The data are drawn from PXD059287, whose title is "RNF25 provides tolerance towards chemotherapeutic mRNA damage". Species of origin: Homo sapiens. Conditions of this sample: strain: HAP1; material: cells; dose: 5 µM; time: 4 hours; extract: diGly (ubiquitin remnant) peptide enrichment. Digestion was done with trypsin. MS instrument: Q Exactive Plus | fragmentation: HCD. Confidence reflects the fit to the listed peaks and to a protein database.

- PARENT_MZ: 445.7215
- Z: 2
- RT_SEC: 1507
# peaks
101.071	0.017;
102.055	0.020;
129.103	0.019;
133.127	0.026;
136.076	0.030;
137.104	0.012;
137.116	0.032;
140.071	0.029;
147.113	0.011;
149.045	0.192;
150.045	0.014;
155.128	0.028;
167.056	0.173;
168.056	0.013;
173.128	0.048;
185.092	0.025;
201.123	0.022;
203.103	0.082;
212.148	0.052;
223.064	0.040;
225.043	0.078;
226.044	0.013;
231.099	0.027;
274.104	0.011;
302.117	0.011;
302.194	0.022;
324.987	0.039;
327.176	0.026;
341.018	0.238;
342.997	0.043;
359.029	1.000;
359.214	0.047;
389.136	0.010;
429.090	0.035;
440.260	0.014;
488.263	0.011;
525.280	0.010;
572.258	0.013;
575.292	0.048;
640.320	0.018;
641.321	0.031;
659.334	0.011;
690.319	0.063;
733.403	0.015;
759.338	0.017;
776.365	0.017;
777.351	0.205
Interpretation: ISDSEGFK[+8.0142]
Confidence: very high, 99%
Modifications: a heavy SILAC label on K8
Elemental formula: C32[13C]6H59N7[15N]2O15
Monoisotopic mass: 889.4273 Da
Precursor mass error: +1.3 ppm
Matched intensity: 19%
Bonds covered: 7 of 7
Protein: Splicing factor, proline- and glutamine-rich (SFPQ, P23246)
Stretches of unproven order: none
Annotation: y1 at 155.128; y2 at 302.194; y3 at 359.214; y4 at 488.263; y5 at 575.292; y6 at 690.319; y7 at 777.351; b2 at 201.123; y1-H2O at 137.116; y7-H2O at 759.338; a2 at 173.128; immonium E at 102.055